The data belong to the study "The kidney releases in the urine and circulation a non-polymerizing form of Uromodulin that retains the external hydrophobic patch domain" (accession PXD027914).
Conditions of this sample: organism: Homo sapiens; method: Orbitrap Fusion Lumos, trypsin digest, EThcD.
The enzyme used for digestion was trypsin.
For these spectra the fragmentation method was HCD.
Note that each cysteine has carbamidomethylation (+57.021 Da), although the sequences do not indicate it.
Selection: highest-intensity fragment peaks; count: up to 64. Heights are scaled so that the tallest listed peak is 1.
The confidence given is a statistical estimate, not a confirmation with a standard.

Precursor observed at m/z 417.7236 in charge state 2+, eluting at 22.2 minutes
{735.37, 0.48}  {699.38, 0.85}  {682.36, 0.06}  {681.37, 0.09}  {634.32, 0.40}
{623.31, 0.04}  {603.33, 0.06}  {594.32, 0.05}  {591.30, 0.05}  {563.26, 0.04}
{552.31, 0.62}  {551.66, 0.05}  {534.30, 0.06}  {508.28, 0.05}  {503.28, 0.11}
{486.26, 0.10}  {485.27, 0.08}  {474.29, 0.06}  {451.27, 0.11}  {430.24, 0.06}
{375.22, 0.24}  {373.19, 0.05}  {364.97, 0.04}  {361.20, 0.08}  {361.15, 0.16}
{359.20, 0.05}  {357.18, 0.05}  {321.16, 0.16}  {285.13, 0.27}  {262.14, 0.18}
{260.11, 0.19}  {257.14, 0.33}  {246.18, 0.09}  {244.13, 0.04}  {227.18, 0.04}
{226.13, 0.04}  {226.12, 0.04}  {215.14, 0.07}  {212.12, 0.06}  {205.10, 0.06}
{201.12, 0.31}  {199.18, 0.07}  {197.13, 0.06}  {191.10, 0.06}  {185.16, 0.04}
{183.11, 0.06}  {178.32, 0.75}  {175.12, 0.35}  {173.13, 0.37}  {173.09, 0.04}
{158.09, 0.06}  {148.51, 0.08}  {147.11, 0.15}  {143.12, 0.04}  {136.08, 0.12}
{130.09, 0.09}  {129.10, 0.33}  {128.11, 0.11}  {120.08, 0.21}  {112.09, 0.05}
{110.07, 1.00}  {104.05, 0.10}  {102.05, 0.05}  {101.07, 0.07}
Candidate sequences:
  VTMQLDK | 0.99
Modified residues: none | Elemental formula: C35H63N9O12S | Share of listed intensity explained: 33% | Cleavages seen: 6 of 6 | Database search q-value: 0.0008 | Measured neutral mass: 833.433 Da | Order not fixed by the main ion series: none
Fragment ions:
101.07: Q immonium
104.05: M immonium
129.10: y1-H2O
130.09: y1-NH3
147.11: y1
173.13: a2
183.11: b2-H2O
201.12: b2
244.13: y2-H2O
262.14: y2
357.18: int QLD
361.15: int TMQ
373.19: int MQL
375.22: y3
485.27: y4-H2O
486.26: y4-NH3
503.28: y4
634.32: y5
735.37: y6